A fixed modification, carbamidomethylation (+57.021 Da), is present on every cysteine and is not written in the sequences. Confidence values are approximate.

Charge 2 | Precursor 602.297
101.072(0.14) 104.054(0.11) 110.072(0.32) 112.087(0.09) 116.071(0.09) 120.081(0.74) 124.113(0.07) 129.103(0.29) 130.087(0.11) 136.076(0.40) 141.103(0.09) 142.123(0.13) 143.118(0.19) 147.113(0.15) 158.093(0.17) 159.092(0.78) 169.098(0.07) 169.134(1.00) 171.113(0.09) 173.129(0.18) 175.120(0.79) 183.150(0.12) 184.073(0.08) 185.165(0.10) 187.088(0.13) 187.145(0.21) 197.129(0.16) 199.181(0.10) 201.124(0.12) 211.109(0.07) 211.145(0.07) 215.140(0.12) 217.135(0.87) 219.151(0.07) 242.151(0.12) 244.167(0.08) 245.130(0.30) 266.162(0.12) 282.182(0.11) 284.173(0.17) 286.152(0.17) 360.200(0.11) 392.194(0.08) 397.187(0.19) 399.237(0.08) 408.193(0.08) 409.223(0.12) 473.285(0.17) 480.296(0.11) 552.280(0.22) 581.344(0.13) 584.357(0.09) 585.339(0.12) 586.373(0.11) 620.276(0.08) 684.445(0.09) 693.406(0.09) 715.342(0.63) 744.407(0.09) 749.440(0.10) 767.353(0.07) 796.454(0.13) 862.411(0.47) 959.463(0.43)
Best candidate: LMPFYE(me)SFR (0.90)
Mods: methylation on E6 | Molecular formula: C58H82N12O14S | Calculated monoisotopic mass: 1202.5794 Da | Source protein: Eukaryotic translation initiation factor 3 subunit A (eif3a, Q7RWT1) | Residues the ladder does not order: L1-M2, S7-F8
Explained peaks: 104.054 is imm(M), 112.087 is imm(R-NH3), 120.081 is imm(F), 136.076 is imm(Y), 158.093 is y1-NH3, 175.120 is y1, 217.135 is a2, 245.130 is b2, 392.194 is y3-NH3, 408.193 is internal PFY, 409.223 is y3, 552.280 is y4, 715.342 is y5, 862.411 is y6, 959.463 is y7

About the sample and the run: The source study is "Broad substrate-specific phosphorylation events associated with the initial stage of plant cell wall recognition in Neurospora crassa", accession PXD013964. The sample was taken from Neurospora crassa. Sample conditions: strain: FGSC 2489; genotype: wild type; medium: Vogel's salts, pre-grown on 2% sucrose; treatment: cellobiose; dose: 0.5%; time: 2 minute. The protein sample was treated with trypsin for digestion. The experiment used Q Exactive as its mass spectrometer.